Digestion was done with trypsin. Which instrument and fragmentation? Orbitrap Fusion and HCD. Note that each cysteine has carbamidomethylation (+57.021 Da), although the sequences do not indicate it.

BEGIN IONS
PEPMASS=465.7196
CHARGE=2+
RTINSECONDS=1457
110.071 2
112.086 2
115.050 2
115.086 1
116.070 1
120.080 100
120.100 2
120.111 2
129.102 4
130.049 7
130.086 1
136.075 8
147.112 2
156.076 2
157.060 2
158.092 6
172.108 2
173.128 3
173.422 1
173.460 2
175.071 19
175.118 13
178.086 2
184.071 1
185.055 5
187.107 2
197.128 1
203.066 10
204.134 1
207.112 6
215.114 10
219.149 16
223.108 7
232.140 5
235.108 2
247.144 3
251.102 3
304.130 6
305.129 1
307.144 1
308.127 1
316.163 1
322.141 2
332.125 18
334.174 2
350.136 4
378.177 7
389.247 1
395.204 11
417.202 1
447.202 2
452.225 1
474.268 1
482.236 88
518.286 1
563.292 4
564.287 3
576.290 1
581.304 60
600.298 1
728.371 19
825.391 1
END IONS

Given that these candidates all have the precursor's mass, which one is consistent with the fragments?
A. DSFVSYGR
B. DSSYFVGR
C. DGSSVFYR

A = DSFVSYGR. The number of matched b and y ions is 8 for A, 4 for B and 1 for C.

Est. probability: 0.99
Ion assignments:
ion	m/z
imm(R-NH3)	112.086
imm(F)	120.080
imm(Y)	136.075
y1-NH3	158.092
a2	175.071
y1	175.118
b2-H2O	185.055
int. VS	187.107
b2	203.066
int. SF-CO	207.112
y2-NH3	215.114
int. FV-CO	219.149
int. SY-CO	223.108
y2	232.140
int. SF	235.108
int. FV	247.144
int. SY	251.102
int. SFV-H2O	316.163
a3	322.141
b3-H2O	332.125
int. SFV	334.174
b3	350.136
y3-NH3	378.177
y3	395.204
y4	482.236
y5-H2O	563.292
y5	581.304
y6	728.371